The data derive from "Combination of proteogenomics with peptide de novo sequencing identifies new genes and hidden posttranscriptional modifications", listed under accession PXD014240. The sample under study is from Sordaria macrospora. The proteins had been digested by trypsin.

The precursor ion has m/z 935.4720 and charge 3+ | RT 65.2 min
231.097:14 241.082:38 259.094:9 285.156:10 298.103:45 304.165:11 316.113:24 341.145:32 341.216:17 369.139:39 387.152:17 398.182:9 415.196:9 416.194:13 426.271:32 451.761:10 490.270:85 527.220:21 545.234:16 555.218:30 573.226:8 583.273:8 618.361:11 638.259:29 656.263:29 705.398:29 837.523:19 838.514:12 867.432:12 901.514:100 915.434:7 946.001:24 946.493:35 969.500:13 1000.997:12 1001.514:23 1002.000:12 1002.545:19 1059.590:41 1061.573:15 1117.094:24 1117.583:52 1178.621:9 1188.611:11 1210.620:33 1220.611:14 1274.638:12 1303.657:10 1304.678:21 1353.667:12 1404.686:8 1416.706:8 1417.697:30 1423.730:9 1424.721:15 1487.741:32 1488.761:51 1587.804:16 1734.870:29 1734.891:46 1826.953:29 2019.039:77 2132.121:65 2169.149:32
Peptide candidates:
1) EEGAWTIQGVFVANNEGTPVSKPM[+15.9949]VK, near certain
Modifications: oxidation on M24 | Share of listed intensity explained: 43% | Source protein: Aspartate--tRNA ligase, cytoplasmic (SMACR_00193, A0A8S9A0Y6) | Position in protein: 135-160 | Measured neutral mass: 2803.394 Da | Residues whose order the peaks leave open: T6-Q8, G9-V10, F11-V12, G17-T18, P19-V20, P23-K26
Marked peaks: 901.514 is y8, 490.270 is y4, 298.103 is b3-H2O, 1059.590 is y10, 369.139 is b4-H2O, 241.082 is b2-H2O, 1487.741 is y14, 426.271 is y4-CH4SO, 555.218 is b5-H2O, 705.398 is y6, 656.263 is b6-H2O, 316.113 is b3, 387.152 is b4, 545.234 is a5, 231.097 is a2, 416.194 is int(GAWT), 867.432 is y16++, 1000.997 is y19-NH3++, 618.361 is y5, 1188.611 is y11, 304.165 is int(GVF), 285.156 is int(QGV), 259.094 is b2, 573.226 is b5, 1416.706 is y13, 915.434 is b8